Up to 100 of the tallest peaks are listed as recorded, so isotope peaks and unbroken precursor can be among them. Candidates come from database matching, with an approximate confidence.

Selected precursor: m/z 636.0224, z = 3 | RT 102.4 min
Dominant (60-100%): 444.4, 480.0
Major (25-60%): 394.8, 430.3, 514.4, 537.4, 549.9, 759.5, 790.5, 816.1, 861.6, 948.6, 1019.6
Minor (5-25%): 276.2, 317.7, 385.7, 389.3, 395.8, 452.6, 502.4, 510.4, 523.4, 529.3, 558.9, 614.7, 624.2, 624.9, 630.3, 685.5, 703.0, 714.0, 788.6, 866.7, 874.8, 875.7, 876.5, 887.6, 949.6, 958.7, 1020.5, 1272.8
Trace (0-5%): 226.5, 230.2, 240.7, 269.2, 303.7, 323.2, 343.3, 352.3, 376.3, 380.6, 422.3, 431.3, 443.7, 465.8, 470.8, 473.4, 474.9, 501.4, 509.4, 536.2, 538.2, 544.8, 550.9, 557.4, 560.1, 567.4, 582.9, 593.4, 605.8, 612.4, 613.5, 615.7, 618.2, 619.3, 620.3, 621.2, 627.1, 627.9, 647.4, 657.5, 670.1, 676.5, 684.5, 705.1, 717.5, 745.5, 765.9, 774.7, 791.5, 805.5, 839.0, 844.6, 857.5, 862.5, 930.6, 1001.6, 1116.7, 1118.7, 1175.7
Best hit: [TMT6plex]-LHGPPGVASAC[Carbamidomethyl]QLLTR [0.99]
PTMs: a TMT 6/10/11-plex tag on the N-terminus and carbamidomethylation on C11
Precursor error: -0.2 ppm
Explained intensity: 74%
Bond coverage: 14 of 15
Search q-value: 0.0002
Source protein: Integrator complex subunit 5 (INTS5, Q6P9B9)
Residues: 661-676
Neutral mass: 1905.045 Da
Matched peaks: y2 276.2 | y3 389.3 | y4 502.4 | y6 790.5 | y7 861.6 | y8 948.6 | y8²⁺ 474.9 | y9 1019.6 | y9²⁺ 510.4 | y10 1118.7 | y11 1175.7 | y12 1272.8 | y13²⁺ 685.5 | y14²⁺ 714.0 | b1 343.3 | b3 537.4 | b4²⁺ 317.7 | b6 788.6 | b6²⁺ 394.8 | b7 887.6 | b7²⁺ 444.4 | b8 958.7 | b8²⁺ 480.0 | b9²⁺ 523.4 | b10 1116.7 | b10²⁺ 558.9 | b12²⁺ 703.0 | b13²⁺ 759.5 | b14²⁺ 816.1 | b15²⁺ 866.7 | y5-H2O 612.4 | y9-H2O 1001.6 | b9-H2O²⁺ 514.4 | b10-H2O²⁺ 549.9 | a3 509.4 | b3 M+1 538.2 | y6 M+1 791.5 | y7 M+1 862.5 | y8 M+1 949.6 | y9 M+1 1020.5

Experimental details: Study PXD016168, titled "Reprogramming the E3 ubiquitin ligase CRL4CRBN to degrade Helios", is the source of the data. The sample analysed here came from Homo sapiens. Conditions of this sample: run type: fraction series; strain: Jurkat; material: cells; health: T-cell acute lymphoblastic leukemia cell line; time: 4 hours; tmt channels: vehicle (DMSO) x3, ALV1 1 µM, ALV2 1 µM; fraction: 15. Proteolysis was carried out with trypsin. Instrument: Orbitrap Fusion Lumos; fragmentation: CID. The fragment scans are low resolution (about ±0.5 m/z).